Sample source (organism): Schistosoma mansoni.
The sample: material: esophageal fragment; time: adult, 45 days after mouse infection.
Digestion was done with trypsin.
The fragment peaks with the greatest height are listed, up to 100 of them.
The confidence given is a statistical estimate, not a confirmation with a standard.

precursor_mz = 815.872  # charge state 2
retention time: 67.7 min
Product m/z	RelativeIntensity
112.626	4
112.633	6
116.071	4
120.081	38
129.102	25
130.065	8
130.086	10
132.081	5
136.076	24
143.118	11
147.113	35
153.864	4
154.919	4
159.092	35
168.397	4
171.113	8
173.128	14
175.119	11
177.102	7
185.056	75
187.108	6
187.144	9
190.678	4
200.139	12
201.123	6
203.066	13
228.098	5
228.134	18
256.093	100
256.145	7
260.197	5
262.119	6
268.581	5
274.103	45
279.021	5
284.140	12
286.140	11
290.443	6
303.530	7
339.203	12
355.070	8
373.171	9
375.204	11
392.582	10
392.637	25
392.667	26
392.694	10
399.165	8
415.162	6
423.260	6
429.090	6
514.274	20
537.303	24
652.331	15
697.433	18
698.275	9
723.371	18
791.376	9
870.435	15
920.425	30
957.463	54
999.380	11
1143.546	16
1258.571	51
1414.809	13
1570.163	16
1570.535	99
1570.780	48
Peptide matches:
1. DSAVDWSFADNYIK: 99%
Formula: C74H103N17O25
Backbone bonds with an ion: 12 of 13
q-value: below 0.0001
Measured neutral mass: 1629.729 Da
Stretches of unproven order: D1-S2
Fragment annotation: 147.113 -> y1; 260.197 -> y2; 423.260 -> y3; 537.303 -> y4; 652.331 -> y5; 723.371 -> y6; 870.435 -> y7; 957.463 -> y8; 1143.546 -> y9; 1258.571 -> y10; 203.066 -> b2; 274.103 -> b3; 373.171 -> b4; 129.102 -> y1-H2O; 130.086 -> y1-NH3; 185.056 -> b2-H2O; 256.093 -> b3-H2O; 143.118 -> internal AV-CO; 171.113 -> internal AV; 286.140 -> internal AVD; 120.081 -> F immonium; 136.076 -> Y immonium; 159.092 -> W immonium